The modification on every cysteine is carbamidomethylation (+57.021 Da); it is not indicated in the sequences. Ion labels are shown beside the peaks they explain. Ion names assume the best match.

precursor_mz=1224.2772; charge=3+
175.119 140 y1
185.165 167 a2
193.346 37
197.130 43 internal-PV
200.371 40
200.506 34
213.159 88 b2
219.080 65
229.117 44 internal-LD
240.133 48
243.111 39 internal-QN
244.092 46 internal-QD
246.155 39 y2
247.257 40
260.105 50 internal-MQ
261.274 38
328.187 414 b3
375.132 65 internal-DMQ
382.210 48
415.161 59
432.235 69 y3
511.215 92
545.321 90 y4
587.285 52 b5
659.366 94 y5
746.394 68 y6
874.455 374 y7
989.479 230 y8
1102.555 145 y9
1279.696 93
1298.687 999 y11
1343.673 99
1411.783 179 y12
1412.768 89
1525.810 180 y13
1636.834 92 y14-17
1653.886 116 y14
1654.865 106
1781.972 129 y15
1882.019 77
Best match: VLDMQDGNIVAMTETGDVKQNLPVIDQSNLWAR [firm, 99%]
Modified residues: none
Elemental formula: C157H256N44O53S2
Precursor error: -0.9 ppm
Intensity explained: 80%
Backbone bonds with an ion: 17 of 32
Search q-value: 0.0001
Source protein: Woronin body major protein (MMYC01_210420, A0A175VPL2)
Position in protein: 325-357
Protein's organism: Madurella mycetomatis
Neutral mass: 3669.810 Da
Order not fixed by the main ion series: V1-L2, M4-Q5, D6-V18, P23-V24

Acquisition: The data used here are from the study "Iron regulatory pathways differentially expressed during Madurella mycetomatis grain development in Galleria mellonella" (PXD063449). Derived from Madurella mycetomatis. Experimental condition: strain: MM55; material: mycelia; treatment: iron limitation; time: 7 days; medium: iron-deplete yeast nitrogen base with glucose and glutamine, pH 6.5; extract: SDS lysate, FASP tryptic digest. Peptides were produced with trypsin as the protease. Instrument: Q Exactive; fragmentation: HCD.